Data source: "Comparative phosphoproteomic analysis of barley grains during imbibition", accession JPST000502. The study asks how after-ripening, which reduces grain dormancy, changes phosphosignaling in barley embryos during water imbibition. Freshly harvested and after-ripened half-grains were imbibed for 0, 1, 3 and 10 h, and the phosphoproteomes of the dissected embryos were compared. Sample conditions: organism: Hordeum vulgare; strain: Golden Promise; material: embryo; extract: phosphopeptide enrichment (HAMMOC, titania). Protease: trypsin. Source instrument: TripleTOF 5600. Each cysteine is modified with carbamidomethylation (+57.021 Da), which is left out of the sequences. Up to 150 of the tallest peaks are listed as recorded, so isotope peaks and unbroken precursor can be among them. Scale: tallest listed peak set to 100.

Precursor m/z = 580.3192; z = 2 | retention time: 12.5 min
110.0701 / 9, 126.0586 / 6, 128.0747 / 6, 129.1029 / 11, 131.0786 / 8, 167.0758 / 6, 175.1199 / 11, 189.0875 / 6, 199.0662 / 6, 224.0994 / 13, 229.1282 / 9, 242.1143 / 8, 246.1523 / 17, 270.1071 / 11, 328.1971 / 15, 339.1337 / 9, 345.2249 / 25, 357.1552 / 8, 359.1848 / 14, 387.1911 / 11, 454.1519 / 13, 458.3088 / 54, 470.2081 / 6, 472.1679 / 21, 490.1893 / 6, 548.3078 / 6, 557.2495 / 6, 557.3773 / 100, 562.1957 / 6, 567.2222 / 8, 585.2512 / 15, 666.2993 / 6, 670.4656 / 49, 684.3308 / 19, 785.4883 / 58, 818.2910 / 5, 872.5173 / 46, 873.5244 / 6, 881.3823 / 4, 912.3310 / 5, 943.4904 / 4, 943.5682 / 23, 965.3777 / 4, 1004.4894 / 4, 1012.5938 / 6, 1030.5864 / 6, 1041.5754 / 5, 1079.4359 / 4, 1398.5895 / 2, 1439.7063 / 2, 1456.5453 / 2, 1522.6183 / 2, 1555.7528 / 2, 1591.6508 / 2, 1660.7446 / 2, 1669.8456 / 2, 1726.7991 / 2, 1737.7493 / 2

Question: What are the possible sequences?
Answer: ESASDIVIVAR (99%)

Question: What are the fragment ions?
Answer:
y_1: 175.1199
a_2: 189.0875
y_2-NH3: 229.1282
y_2: 246.1523
b_3-H2O: 270.1071
y_3-NH3: 328.1971
y_3: 345.2249
y_4: 458.3088
b_5-H2O: 472.1679
y_5: 557.3773
b_6-H2O: 585.2512
y_6: 670.4656
b_7-H2O: 684.3308
y_7: 785.4883
y_8: 872.5173
y_8 iso1: 873.5244
y_9: 943.5682
y_10-H2O: 1012.5938
y_10: 1030.5864

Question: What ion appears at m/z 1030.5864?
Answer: It is y_10 at m/z 1030.5864: the last 10 residues (SASDIVIVAR), charge 1+.